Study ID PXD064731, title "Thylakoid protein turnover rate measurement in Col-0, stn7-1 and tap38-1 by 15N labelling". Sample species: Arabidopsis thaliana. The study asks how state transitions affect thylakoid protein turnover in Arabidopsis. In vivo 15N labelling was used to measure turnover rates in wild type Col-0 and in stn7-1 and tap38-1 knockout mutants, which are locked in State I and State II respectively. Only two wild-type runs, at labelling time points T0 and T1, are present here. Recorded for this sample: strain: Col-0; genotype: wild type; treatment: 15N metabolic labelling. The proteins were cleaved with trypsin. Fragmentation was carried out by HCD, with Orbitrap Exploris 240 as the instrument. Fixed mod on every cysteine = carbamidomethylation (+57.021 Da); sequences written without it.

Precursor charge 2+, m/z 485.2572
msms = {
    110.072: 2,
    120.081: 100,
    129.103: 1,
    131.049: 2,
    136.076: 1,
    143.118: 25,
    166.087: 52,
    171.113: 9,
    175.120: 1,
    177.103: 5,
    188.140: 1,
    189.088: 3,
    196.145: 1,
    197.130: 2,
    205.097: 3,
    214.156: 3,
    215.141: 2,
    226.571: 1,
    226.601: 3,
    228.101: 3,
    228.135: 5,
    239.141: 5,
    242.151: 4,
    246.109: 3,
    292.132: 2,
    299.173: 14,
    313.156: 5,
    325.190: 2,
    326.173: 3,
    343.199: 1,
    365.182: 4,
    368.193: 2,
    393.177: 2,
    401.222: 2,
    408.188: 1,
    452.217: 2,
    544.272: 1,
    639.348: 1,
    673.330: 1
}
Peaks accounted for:
166.09 y1+ +F
313.16 y2+ +F
171.11 b2+ +GI
299.17 b3+ +Q
639.35 b7-H2O+
143.12 a2+
177.10 internal GF-CO
189.09 internal TS
197.13 internal IT-H2O
205.10 internal GF
214.16 internal IQ-CO
215.14 internal IT
242.15 internal IQ
246.11 internal TSG
292.13 internal SGF
325.19 internal QIT-H2O
343.20 internal QIT
393.18 internal TSGF
120.08 immonium F
Ranked matches:
#1 GIQITSGFF (0.90)
PTMs: none | Mass error: +3.2 ppm | Cleavages seen: 4 of 8 | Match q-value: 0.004 | Observed mass: 968.500 Da | Order not shown by the fragments: G1-I2, I4-G7